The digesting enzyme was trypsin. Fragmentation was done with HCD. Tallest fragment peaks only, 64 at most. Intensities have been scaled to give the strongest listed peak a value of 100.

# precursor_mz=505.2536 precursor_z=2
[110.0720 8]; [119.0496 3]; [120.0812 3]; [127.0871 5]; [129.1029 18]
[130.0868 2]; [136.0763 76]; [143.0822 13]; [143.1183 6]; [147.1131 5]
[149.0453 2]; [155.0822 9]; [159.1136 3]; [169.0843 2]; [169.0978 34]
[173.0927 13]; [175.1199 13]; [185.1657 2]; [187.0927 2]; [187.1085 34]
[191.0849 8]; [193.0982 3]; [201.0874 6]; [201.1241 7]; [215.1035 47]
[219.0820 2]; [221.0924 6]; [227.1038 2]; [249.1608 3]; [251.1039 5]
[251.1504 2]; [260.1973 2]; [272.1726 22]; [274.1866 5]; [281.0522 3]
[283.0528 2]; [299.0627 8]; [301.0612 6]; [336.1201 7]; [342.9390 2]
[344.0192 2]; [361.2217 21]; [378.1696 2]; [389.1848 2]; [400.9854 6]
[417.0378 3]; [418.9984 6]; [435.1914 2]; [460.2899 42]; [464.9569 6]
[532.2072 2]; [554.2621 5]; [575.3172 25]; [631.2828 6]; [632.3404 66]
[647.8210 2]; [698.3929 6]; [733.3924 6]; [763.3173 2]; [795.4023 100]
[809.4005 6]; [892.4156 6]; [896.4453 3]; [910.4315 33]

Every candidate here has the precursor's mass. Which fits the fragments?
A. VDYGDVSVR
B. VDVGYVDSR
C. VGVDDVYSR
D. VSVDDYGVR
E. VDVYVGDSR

A
Matched b and y ions by option: 11 for A, 4 for B, 2 for C, 4 for D and 4 for E.

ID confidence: 0.99
Matched peaks: y1 +R = 175.1199; y2 +V = 274.1866; y3 +S = 361.2217; y4 +V = 460.2899; y5 +D = 575.3172; y6 +G = 632.3404; y7 +Y = 795.4023; y8 +D = 910.4315; b2 +VD = 215.1035; b3 +Y = 378.1696; b4 +G = 435.1914; y8-H2O = 892.4156; b5-H2O = 532.2072; a2 = 187.1085; int(YG-CO) = 193.0982; int(YG) = 221.0924; int(DYG) = 336.1201; imm Y = 136.0763